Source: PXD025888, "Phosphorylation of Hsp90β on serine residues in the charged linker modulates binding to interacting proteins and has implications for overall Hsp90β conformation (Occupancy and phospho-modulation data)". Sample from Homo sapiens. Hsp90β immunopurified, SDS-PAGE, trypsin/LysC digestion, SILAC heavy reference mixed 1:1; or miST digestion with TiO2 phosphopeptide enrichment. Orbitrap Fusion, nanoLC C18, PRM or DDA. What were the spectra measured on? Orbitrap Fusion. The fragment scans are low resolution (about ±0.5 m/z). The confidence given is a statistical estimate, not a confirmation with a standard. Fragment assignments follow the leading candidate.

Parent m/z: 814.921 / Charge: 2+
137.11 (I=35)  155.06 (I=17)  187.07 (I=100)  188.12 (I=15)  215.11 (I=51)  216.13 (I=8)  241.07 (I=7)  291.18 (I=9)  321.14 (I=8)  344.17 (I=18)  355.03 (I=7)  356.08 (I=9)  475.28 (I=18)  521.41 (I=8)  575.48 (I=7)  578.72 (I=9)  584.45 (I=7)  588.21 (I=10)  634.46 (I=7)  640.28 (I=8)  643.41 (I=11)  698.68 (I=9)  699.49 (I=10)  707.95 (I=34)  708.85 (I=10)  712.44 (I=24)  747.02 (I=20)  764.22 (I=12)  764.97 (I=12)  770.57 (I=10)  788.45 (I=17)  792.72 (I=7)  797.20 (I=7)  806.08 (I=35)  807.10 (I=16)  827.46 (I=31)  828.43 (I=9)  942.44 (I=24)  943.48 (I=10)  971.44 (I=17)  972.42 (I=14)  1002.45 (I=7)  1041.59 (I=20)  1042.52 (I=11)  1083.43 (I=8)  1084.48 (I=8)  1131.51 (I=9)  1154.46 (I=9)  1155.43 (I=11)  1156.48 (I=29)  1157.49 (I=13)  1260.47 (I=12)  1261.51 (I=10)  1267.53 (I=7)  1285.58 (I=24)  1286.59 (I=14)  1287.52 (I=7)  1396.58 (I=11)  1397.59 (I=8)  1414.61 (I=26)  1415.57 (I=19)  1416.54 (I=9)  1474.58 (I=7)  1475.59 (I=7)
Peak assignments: 137.11 y1-H2O, 155.06 y1, 187.07 a2, 215.11 b2, 291.18 y2, 344.17 b3, 475.28 y4, 521.41 y9^2, 578.72 y10^2, 588.21 b5, 634.46 y11-H2O^2, 643.41 y11^2, 707.95 y12^2, 712.44 y6, 806.08 p-H2O^2, 827.46 y7, 828.43 y7 iso1, 942.44 y8, 943.48 y8 iso1, 1041.59 y9, 1042.52 y9 iso1, 1083.43 b9, 1154.46 b10, 1156.48 y10, 1157.49 y10 iso1, 1267.53 y11-H2O, 1285.58 y11, 1286.59 y11 iso1, 1396.58 y12-H2O, 1397.59 y12-H2O iso1, 1414.61 y12, 1415.57 y12 iso1, 1474.58 b13, 1475.59 b13 iso1
ID: TLEEDVDDR[Label:13C(6)15N(4)]APSK[Label:13C(6)15N(2)]K[Label:13C(6)15N(2)] (prob. 0.99)
Mods: a heavy SILAC label on R9, a heavy SILAC label on K13 and a heavy SILAC label on K14
Calculated monoisotopic mass: 1627.8263 Da
Explained intensity: 69%
Protein: Nucleolar GTP-binding protein 2 (GNL2, Q13823)
Species: Homo sapiens
Residues the ladder does not order: T1-L2, P11-S12